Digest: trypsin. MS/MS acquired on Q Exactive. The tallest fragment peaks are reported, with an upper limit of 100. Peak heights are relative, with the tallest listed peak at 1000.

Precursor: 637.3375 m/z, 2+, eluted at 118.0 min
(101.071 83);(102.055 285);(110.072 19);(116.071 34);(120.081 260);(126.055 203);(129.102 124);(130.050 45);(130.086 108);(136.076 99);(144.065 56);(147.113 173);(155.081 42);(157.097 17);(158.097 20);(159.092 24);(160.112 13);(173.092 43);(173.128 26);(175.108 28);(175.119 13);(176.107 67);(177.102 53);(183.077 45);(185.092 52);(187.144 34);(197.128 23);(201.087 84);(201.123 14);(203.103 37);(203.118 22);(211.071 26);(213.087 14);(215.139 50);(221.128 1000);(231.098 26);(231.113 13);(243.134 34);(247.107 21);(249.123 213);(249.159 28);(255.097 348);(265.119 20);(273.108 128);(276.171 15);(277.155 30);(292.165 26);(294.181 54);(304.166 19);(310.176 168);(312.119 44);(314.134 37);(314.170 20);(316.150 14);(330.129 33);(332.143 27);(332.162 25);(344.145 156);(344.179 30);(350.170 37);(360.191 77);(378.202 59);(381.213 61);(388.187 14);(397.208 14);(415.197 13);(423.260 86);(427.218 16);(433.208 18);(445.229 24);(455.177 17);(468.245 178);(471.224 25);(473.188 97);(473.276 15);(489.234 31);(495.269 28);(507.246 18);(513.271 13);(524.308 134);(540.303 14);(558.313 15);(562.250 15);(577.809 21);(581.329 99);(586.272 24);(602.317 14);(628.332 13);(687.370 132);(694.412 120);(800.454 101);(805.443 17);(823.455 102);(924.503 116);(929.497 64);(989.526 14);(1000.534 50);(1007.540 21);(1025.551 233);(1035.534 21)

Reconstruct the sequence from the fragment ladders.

Taking the precursor at m/z 637.3375 with its charge of 2+, we get a neutral mass of 1272.660 Da.

Series: y; read from: C-terminus; start: water plus a proton (19.018):
y1 147.113: +128.095 = K
y2 294.181: +147.068 = F
y3 381.213: +87.032 = S
y4 468.245: +87.032 = S
y5 581.329: +113.084 = L/I
y6 694.412: +113.083 = L/I
y7 823.455: +129.043 = E
y8 924.503: +101.048 = T
y9 1025.551: +101.048 = T
Mass difference, last y ion to MH+: 248.12 = perhaps F + T (order unknown)

From the N-terminus, the b series, with one proton (1.007) as its origin:
b2 249.123: +248.116 = perhaps F + T (order unknown)
b3 350.170: +101.047 = T

Reading, N- to C-terminus: [248.116 Da]TTELLSSFK (unresolved stretches are given as masses). I and L are not distinguished.

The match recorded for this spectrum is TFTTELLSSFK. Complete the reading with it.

248.116: TF, 248.116 by calculation
Calculated mass 1272.660 Da; observed 1272.660 Da.

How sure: confident
Annotation:
| m/z | ion |
|---|---|
| 147.113 | y1 |
| 294.181 | y2 |
| 381.213 | y3 |
| 468.245 | y4 |
| 581.329 | y5 |
| 694.412 | y6 |
| 823.455 | y7 |
| 924.503 | y8 |
| 1025.551 | y9 |
| 249.123 | b2 |
| 350.170 | b3 |
| 129.102 | y1-H2O |
| 130.086 | y1-NH3 |
| 276.171 | y2-H2O |
| 277.155 | y2-NH3 |
| 805.443 | y7-H2O |
| 1007.540 | y9-H2O |
| 577.809 | y10-H2O 2+ |
| 231.113 | b2-H2O |
| 332.162 | b3-H2O |
| 433.208 | b4-H2O |
| 562.250 | b5-H2O |
| 221.128 | a2 |
| 628.332 | precursor-H2O 2+ |
| 173.128 | internal LS-CO |
| 175.108 | internal TT-CO |
| 185.092 | internal TT-H2O |
| 201.123 | internal LS |
| 203.103 | internal TT |
| 213.087 | internal TE-H2O |
| 215.139 | internal EL-CO |
| 231.098 | internal TE |
| 243.134 | internal EL |
| 314.134 | internal TTE-H2O |
| 332.143 | internal TTE |
| 344.179 | internal TEL |
| 445.229 | internal TTEL |
| 102.055 | imm(E) |
| 120.081 | imm(F) |